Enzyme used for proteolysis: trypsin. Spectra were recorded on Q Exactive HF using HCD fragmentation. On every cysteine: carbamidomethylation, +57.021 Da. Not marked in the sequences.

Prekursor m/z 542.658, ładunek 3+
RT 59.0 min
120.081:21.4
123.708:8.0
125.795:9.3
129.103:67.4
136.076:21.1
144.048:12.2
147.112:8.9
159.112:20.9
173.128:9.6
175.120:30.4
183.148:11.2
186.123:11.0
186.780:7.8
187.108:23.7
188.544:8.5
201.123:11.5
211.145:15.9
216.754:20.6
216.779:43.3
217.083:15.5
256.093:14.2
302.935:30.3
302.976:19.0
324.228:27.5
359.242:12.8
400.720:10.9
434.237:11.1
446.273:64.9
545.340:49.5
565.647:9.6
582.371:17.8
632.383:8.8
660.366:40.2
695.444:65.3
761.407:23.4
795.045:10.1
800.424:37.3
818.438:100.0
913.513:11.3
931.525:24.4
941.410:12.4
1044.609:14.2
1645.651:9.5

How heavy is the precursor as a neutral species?
By the relation M = (m/z − 1.00728) × 3, M is 1624.952 Da.

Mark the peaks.
ion	m/z
y8	818.438
b7	695.444
y4	446.273
y5	545.340
y6	660.366
y8-H2O	800.424
y1	175.120
internal PLL	324.228
y9	931.525
b2	187.108
y7	761.407
a2	159.112
b6	582.371
internal PL	211.145
internal TD	217.083
y10	1044.609
y3	359.242
internal SL	201.123
y9-H2O	913.513
internal PL-CO	183.148
internal GK	186.123
y8-H2O²⁺	400.720
internal SL-CO	173.128

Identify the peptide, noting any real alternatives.
VSGKPLLIGTDVSLAR
Reliability: near certain

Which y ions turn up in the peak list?
y1, y3, y4, y5, y6, y7, y8, y9 and y10.